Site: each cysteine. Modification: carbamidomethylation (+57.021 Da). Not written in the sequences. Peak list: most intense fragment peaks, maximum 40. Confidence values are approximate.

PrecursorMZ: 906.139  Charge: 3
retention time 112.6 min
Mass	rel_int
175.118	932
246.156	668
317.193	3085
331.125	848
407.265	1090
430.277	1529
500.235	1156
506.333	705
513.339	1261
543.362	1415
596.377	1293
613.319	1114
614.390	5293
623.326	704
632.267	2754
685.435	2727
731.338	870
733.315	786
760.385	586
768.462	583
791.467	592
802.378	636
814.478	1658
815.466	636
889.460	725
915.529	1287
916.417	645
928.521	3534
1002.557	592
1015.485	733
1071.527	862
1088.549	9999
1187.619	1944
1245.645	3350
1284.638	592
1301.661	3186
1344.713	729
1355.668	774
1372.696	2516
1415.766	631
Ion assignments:
175.12: y1
246.16: y2
317.19: y3
331.13: int SGAD
430.28: y4
513.34: b5
543.36: y5
596.38: b6-18
614.39: b6
623.33: b13(2+)
685.44: y7
768.46: b8
814.48: y8
915.53: b9
928.52: y9
1002.56: b10
1071.53: y10-17
1088.55: y10
1187.62: y11
1245.65: b13
1284.64: y12-17
1301.66: y12
1344.71: b14
1355.67: y13-17
1372.70: y13
ID: KLASLTPGFSGADVANVCNEAALIAAR
Chance of being right: 0.99
Modified residues: only the fixed ones
Chemical formula: C117H194N34O38S
Theoretical neutral mass: 2715.4014 Da
Backbone bonds with an ion: 18 of 26
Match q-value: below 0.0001
Species: Homo sapiens
Precursor neutral mass: 2715.395 Da
Stretches of unproven order: K1-L5, P7-G8, G11-D13

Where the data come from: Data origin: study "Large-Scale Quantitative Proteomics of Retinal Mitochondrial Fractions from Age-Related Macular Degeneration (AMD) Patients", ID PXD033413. Source species: Homo sapiens. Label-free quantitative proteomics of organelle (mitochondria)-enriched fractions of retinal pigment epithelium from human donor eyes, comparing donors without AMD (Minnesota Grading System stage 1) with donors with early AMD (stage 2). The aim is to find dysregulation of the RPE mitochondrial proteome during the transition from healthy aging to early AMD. The proteins were cleaved with trypsin. Measurements were performed with Orbitrap Fusion Lumos as the instrument.